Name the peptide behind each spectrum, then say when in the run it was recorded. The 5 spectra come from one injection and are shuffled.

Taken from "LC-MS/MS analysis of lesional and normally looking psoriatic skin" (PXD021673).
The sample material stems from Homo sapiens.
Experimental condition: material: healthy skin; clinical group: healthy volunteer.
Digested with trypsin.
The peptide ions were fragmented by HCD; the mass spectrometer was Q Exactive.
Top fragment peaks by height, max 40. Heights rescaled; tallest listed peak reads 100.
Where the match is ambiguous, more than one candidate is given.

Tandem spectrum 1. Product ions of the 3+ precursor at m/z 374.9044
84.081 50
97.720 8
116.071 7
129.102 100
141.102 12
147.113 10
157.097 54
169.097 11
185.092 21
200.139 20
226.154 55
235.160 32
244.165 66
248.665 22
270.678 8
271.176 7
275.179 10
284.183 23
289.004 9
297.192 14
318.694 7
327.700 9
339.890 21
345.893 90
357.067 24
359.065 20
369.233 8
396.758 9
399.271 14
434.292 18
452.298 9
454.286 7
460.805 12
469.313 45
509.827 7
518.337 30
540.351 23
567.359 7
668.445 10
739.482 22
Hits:
1. SPAKAKAPKPK	99%
Peak identities:
84.081 50 immonium K-NH3
97.720 8 ?
116.071 7 ?
129.102 100 y1-H2O
141.102 12 ?
147.113 10 y1
157.097 54 a2
169.097 11 ?
185.092 21 b2
200.139 20 ?
226.154 55 y2-H2O
235.160 32 y4++
244.165 66 y2
248.665 22 ?
270.678 8 y5++
271.176 7 internal AKA
275.179 10 ?
284.183 23 ?
289.004 9 ?
297.192 14 internal PAK
318.694 7 b7-H2O++
327.700 9 b7++
339.890 21 ?
345.893 90 y10+++
357.067 24 ?
359.065 20 ?
369.233 8 prec-NH3+++
396.758 9 ?
399.271 14 internal AKAK
434.292 18 y8++
452.298 9 ?
454.286 7 ?
460.805 12 ?
469.313 45 y4
509.827 7 y10-NH3++
518.337 30 y10++
540.351 23 y5
567.359 7 internal PAKAKA
668.445 10 y6
739.482 22 y7
Elution time: 17.2 minutes

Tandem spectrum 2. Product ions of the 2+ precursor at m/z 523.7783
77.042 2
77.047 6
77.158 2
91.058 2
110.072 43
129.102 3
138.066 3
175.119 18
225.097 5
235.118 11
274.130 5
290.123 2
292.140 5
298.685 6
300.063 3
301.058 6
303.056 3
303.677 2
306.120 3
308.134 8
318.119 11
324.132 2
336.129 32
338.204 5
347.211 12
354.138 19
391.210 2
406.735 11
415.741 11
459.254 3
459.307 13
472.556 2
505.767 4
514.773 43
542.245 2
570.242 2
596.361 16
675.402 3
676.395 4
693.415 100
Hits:
1. ESHPHGVKR	99%
Peak identities:
77.042 2 ?
77.047 6 ?
77.158 2 ?
91.058 2 ?
110.072 43 immonium H
129.102 3 ?
138.066 3 ?
175.119 18 y1
225.097 5 internal SH
235.118 11 internal HP
274.130 5 ?
290.123 2 ?
292.140 5 internal PHG
298.685 6 y5++
300.063 3 ?
301.058 6 ?
303.056 3 ?
303.677 2 ?
306.120 3 ?
308.134 8 ?
318.119 11 ?
324.132 2 ?
336.129 32 b3-H2O
338.204 5 ?
347.211 12 y6++
354.138 19 b3
391.210 2 internal PHGV
406.735 11 ?
415.741 11 y7++
459.254 3 y8++
459.307 13 y4
472.556 2 ?
505.767 4 ?
514.773 43 prec-H2O++
542.245 2 ?
570.242 2 b5-H2O
596.361 16 y5
675.402 3 ?
676.395 4 y6-NH3
693.415 100 y6
Elution time: 16.9 minutes

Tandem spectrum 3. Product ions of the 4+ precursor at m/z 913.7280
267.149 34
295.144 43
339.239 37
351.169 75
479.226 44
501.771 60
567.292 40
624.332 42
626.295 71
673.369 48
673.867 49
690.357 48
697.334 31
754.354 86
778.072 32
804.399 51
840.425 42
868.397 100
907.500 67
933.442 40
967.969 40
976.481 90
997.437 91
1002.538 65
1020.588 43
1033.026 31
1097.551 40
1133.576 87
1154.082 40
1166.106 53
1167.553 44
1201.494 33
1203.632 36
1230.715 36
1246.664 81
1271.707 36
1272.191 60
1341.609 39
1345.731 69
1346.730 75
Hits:
1. KVTFNGLNQMIVIELGTNPLKSSGIENGAFQGM[Oxidation]K	99%
Peak identities:
267.149 34 ?
295.144 43 ?
339.239 37 internal PLK
351.169 75 y3
479.226 44 y4
501.771 60 b9++
567.292 40 b10++
624.332 42 ?
626.295 71 y5
673.369 48 b12++
673.867 49 b12++ 13C
690.357 48 y7-CH4SO
697.334 31 y6
754.354 86 y7
778.072 32 ?
804.399 51 y8-CH4SO
840.425 42 y16++
868.397 100 y8
907.500 67 ?
933.442 40 y9-CH4SO
967.969 40 y19-NH3++
976.481 90 y19++
997.437 91 y9
1002.538 65 b9
1020.588 43 ?
1033.026 31 y20++
1097.551 40 y21++
1133.576 87 b10
1154.082 40 y22++
1166.106 53 ?
1167.553 44 y11
1201.494 33 ?
1203.632 36 y23++
1230.715 36 ?
1246.664 81 b11
1271.707 36 ?
1272.191 60 ?
1341.609 39 y13
1345.731 69 b12
1346.730 75 b12 13C
Elution time: 69.6 minutes

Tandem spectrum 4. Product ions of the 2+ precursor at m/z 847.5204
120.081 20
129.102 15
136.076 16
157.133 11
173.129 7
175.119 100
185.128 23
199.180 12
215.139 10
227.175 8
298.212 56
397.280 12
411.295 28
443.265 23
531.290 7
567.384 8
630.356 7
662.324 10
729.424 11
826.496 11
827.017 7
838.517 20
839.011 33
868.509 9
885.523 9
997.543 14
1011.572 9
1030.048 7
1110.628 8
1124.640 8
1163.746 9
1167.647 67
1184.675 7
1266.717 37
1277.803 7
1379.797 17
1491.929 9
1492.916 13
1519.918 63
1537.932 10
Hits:
1. ALILVGLERVVNLER	99%
Peak identities:
120.081 20 ?
129.102 15 ?
136.076 16 ?
157.133 11 a2
173.129 7 ?
175.119 100 y1
185.128 23 b2
199.180 12 internal LI-CO
215.139 10 ?
227.175 8 internal LI
298.212 56 b3
397.280 12 ?
411.295 28 b4
443.265 23 y7++
531.290 7 y4
567.384 8 b6
630.356 7 y5
662.324 10 ?
729.424 11 y6
826.496 11 ?
827.017 7 ?
838.517 20 prec-H2O++
839.011 33 prec-NH3++
868.509 9 ?
885.523 9 y7
997.543 14 y8-NH3
1011.572 9 ?
1030.048 7 ?
1110.628 8 y9-NH3
1124.640 8 ?
1163.746 9 b11
1167.647 67 y10-NH3
1184.675 7 y10
1266.717 37 y11-NH3
1277.803 7 b12
1379.797 17 y12-NH3
1491.929 9 a14
1492.916 13 ?
1519.918 63 b14
1537.932 10 ?
Elution time: 69.7 minutes

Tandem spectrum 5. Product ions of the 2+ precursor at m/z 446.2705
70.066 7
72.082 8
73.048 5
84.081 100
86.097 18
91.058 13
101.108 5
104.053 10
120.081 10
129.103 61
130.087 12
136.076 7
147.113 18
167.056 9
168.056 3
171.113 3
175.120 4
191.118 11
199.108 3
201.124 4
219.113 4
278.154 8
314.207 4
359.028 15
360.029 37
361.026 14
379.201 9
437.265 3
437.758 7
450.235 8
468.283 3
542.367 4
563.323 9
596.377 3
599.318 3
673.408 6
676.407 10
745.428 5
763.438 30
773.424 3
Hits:
1. KSLLATMK	99%
Peak identities:
70.066 7 ?
72.082 8 ?
73.048 5 ?
84.081 100 immonium K-NH3
86.097 18 immonium L/I
91.058 13 ?
101.108 5 a1
104.053 10 immonium M
120.081 10 ?
129.103 61 y1-H2O
130.087 12 y1-NH3
136.076 7 ?
147.113 18 y1
167.056 9 ?
168.056 3 ?
171.113 3 ?
175.120 4 ?
191.118 11 ?
199.108 3 b2-NH3
201.124 4 ?
219.113 4 ?
278.154 8 y2
314.207 4 internal SLL
359.028 15 ?
360.029 37 ?
361.026 14 ?
379.201 9 y3
437.265 3 prec-H2O++
437.758 7 prec-NH3++
450.235 8 y4
468.283 3 ?
542.367 4 ?
563.323 9 y5
596.377 3 b6-H2O
599.318 3 ?
673.408 6 ?
676.407 10 y6
745.428 5 b7
763.438 30 y7
773.424 3 ?
Elution time: 35.8 minutes